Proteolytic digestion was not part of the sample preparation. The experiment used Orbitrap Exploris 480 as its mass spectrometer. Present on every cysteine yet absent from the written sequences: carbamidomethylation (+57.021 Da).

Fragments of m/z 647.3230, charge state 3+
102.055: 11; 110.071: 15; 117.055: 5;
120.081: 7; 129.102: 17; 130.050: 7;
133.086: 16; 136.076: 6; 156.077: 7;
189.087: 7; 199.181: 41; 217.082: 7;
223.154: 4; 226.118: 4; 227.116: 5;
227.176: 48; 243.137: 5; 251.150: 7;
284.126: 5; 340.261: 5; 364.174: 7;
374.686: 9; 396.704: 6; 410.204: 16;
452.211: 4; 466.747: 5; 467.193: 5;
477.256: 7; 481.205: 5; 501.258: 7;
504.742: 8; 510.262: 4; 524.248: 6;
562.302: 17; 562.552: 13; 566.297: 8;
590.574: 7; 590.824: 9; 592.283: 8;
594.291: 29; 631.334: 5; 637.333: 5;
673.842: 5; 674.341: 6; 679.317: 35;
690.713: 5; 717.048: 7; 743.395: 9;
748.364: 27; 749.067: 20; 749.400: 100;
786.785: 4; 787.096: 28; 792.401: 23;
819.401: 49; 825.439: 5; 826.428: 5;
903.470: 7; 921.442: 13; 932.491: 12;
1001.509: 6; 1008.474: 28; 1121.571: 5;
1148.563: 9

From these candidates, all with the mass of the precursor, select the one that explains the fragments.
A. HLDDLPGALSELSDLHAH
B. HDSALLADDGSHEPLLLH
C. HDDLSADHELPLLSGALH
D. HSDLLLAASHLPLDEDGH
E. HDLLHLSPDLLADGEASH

Answer: A
A count of matched b and y ions gives 24 for A, 3 for B, 2 for C, 2 for D and 2 for E.

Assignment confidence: 99%
Annotation:
- 102.055: Imm-E
- 110.071: Imm-H
- 156.077: y1
- 189.087: internal SE-CO
- 217.082: internal SE
- 223.154: a2
- 226.118: internal PGA
- 227.116: y2
- 251.150: b2
- 364.174: y3
- 374.686: b7^2+
- 396.704: y7^2+
- 410.204: b8^2+
- 466.747: b9^2+
- 477.256: y4
- 481.205: b4
- 501.258: b10-H2O^2+
- 504.742: y9^2+
- 510.262: b10^2+
- 566.297: a5
- 592.283: y5
- 594.291: b5
- 673.842: y13^2+
- 674.341: y13^2+ 13C
- 679.317: y6
- 748.364: b7
- 792.401: y7
- 819.401: b8
- 921.442: y8
- 932.491: b9
- 1001.509: b10-H2O
- 1008.474: y9
- 1121.571: y10
- 1148.563: b11